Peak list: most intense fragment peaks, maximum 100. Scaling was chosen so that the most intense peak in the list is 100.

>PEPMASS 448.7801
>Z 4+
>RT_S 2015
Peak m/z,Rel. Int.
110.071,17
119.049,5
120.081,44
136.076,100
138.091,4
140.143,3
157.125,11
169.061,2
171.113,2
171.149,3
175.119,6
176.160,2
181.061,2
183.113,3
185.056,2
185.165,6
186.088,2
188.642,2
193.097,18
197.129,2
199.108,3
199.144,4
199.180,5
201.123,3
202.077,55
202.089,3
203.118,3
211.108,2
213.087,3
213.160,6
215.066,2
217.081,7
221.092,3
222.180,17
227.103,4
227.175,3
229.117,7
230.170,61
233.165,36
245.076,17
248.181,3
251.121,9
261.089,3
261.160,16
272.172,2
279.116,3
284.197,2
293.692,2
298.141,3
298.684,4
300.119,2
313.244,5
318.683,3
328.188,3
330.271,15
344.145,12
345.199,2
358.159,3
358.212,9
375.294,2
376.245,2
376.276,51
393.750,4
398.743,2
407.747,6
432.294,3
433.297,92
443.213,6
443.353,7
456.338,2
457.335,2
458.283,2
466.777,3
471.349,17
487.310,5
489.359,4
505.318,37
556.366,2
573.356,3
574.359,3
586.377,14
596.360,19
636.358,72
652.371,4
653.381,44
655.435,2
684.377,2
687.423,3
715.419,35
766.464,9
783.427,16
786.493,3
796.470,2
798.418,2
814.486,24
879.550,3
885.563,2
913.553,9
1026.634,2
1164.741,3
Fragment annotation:
ion	m/z
imm(Y)	136.076
y2	433.297
y4-NH3	636.358
intact tag	230.170
y1	376.276
y4	653.381
b4	715.419
b5	814.486
y3	596.360
internal-GY-CO	193.097
b2	471.349
internal-DE	245.076
a1	330.271
b3	586.377
internal-DEV	344.145
y5	766.464
b4(2+)	358.212
b6	913.553
internal-DE-CO	217.081
a2	443.353
internal-ID	229.117
internal-DEVV	443.213
b5(2+)	407.747
internal-VL	213.160
internal-VL-CO	185.165
y10-H2O(2+)	652.371
internal-VV	199.144
y3(2+)	298.684
internal-ID-CO	201.123
a5	786.493
internal-EVV	328.188
b2-H2O(2+)	227.175
y4-NH3(2+)	318.683
a4	687.423
internal-VV-CO	171.149
y6	879.550
internal-GY	221.092
internal-IDE	358.159
b7	1026.634
b5-H2O(2+)	398.743
y1(2+)	188.642
internal-IG	171.113
internal-LIG	284.197
a6	885.563
b3(2+)	293.692
b5-H2O	796.470
Proposed peptide: K(tmt)IDEVVLIGYGK(tmt) [0.98]
PTMs: a TMT 6/10/11-plex tag on K1 and a TMT 6/10/11-plex tag on K12; Chemical formula: C78[13C]8H144N16[15N]2O22; Theoretical neutral mass: 1791.0912 Da; Share of listed intensity explained: 65%; Backbone bonds with an ion: 10 of 11; Source protein: SusC/RagA family TonB-linked outer membrane protein (EU348_09365, A0A411DLY8); Precursor neutral mass: 1791.091 Da; Order not fixed by the main ion series: K1-I2

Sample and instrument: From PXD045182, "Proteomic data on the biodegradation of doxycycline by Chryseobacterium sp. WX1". Sample origin: Chryseobacterium sp. P567. Proteins were cut into peptides with trypsin. The instrument in this experiment was Orbitrap Exploris 480; ions were fragmented by HCD.